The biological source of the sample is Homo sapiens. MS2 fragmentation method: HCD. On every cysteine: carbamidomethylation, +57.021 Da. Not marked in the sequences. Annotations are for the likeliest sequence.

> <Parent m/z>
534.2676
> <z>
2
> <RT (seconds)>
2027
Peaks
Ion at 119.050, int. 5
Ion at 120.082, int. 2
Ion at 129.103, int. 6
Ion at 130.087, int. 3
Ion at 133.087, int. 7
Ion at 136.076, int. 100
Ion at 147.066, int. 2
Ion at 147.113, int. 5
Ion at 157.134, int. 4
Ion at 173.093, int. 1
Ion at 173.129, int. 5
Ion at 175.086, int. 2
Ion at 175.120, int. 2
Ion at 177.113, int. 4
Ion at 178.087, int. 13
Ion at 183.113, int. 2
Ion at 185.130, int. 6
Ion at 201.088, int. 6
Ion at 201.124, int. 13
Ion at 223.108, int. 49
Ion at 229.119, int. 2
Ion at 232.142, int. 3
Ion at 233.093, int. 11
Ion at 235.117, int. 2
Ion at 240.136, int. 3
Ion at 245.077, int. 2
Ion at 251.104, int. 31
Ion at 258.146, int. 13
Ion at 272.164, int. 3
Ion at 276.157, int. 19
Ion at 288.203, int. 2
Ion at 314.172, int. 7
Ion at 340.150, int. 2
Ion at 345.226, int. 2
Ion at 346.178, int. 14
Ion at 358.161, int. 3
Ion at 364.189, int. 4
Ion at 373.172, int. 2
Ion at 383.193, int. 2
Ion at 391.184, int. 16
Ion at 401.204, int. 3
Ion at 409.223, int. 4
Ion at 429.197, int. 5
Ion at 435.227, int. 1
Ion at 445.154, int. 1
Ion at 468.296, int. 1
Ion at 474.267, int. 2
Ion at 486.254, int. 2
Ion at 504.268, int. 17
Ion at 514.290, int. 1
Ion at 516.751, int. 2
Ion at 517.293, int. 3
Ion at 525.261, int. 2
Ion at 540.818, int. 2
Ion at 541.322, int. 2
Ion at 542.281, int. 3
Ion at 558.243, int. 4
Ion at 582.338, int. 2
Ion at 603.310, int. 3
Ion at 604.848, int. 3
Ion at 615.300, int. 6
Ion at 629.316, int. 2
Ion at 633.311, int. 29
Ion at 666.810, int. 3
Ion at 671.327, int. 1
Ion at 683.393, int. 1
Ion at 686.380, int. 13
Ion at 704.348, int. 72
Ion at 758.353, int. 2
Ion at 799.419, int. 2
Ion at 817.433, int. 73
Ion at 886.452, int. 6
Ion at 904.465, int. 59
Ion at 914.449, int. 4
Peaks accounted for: y(1) at 147.113, y(2) at 276.157, y(3) at 391.184, y(4) at 504.268, y(5) at 633.311, y(6) at 704.348, y(7) at 817.433, y(7)++ at 409.223, y(8) at 904.465, b(2) at 251.104, b(3) at 364.189, b(4) at 435.227, y(1)-H2O at 129.103, y(1)-NH3 at 130.087, y(2)-H2O at 258.146, y(3)-H2O at 373.172, y(4)-H2O at 486.254, y(5)-H2O at 615.300, y(7)-H2O at 799.419, y(8)-H2O at 886.452, b(2)-H2O at 233.093, b(3)-H2O at 346.178, a(2) at 223.108, precursor-H2O++ at 525.261, LA-CO internal at 157.134, AE-CO internal at 173.093, SL-CO internal at 173.129, SL-H2O internal at 183.113, LA internal at 185.130, AE internal at 201.088, SL internal at 201.124, LD internal at 229.119, DE internal at 245.077, LAE internal at 314.172, ELD-H2O internal at 340.150, ELD internal at 358.161, SLAE internal at 401.204, AELD internal at 429.197, immonium Y at 136.076
Top candidate: YSLAELDEK [very high, 99%]
PTMs: none | Explained intensity: 85% | Cleavages seen: 8 of 8 | Taxon: Homo sapiens | Observed mass: 1066.521 Da